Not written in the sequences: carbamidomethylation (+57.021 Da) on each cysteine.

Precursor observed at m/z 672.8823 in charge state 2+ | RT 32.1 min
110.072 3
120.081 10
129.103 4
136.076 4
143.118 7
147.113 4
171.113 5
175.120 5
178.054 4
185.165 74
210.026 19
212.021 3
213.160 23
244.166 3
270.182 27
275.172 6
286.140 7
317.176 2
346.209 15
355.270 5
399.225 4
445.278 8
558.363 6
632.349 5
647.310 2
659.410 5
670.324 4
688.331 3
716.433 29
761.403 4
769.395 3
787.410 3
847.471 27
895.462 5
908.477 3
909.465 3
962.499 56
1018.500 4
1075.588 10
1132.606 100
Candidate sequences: {"VIGLDMGTLVAGAK": 0.99}
Modifications: none
Theoretical neutral mass: 1343.7483 Da
Precursor mass error: +1.3 ppm
Protein's organism: Acanthamoeba castellanii
Matched peaks: y1-H2O 129.103 | IG-CO internal 143.118 | y1 147.113 | IG internal 171.113 | a2 185.165 | b2 213.160 | b3 270.182 | y3 275.172 | GLD internal 286.140 | y4 346.209 | IGLD internal 399.225 | y5 445.278 | y6 558.363 | y7 659.410 | y8 716.433 | b8-H2O 769.395 | b8 787.410 | y9 847.471 | y10 962.499 | y11 1075.588 | y12 1132.606

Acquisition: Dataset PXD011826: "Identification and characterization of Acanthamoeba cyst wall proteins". Sample origin: Acanthamoeba castellanii str. Neff. Recorded for this sample: strain: Neff; material: purified mature cyst walls. Digested with trypsin.